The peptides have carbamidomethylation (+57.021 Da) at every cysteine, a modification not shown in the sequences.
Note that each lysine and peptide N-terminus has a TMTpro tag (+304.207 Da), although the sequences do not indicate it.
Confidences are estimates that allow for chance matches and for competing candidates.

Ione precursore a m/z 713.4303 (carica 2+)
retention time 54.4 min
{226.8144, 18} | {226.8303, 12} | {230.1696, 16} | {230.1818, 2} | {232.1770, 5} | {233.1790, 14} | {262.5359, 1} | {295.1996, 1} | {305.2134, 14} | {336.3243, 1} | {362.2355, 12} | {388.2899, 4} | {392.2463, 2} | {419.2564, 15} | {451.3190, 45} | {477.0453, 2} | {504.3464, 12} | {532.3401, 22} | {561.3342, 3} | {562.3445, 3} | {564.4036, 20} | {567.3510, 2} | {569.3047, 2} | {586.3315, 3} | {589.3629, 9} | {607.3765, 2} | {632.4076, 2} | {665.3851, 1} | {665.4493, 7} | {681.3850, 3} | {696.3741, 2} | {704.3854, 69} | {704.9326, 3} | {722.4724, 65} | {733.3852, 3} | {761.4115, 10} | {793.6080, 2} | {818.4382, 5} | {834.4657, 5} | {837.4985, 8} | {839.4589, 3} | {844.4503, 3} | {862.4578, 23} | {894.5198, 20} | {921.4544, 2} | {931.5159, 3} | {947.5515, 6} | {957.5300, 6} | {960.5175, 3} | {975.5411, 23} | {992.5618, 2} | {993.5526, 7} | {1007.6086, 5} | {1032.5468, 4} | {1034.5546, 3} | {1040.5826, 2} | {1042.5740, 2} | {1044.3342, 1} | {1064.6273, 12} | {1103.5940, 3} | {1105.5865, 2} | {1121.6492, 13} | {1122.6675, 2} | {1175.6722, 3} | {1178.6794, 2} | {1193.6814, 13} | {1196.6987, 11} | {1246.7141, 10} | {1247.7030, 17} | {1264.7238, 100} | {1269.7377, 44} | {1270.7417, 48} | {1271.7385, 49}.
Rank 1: GGLGDGTLK 99%
PTMs: only the fixed ones; Chemical formula: C50[13C]14H110N12[15N]4O19; Matched intensity: 47%; Backbone bonds with an ion: 8 of 8
Peak assignments:
305.2134 → intact tag
362.2355 → b1
419.2564 → b2
451.3190 → y1
504.3464 → a3
532.3401 → b3
564.4036 → y2
589.3629 → b4
665.4493 → y3
704.3854 → b5
722.4724 → y4
761.4115 → b6
834.4657 → a7
837.4985 → y5
844.4503 → b7-H2O
862.4578 → b7
894.5198 → y6
947.5515 → a8
957.5300 → b8-H2O
975.5411 → b8
1007.6086 → y7
1064.6273 → y8

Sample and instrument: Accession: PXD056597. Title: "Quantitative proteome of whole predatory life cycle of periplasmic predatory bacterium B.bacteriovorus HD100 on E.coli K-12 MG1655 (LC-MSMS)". The material is from Bdellovibrio bacteriovorus HD100. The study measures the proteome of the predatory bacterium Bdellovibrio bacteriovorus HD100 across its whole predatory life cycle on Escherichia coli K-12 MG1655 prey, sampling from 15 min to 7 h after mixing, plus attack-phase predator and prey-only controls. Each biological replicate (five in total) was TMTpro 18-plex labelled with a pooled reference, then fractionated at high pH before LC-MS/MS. Sample conditions: strain: HD100 and K-12 MG1655; material: cell pellet; genotype: wild type; medium: Ca/HEPES buffer. The proteins had been digested by trypsin. Tandem mass spectra were obtained on Orbitrap Fusion Lumos.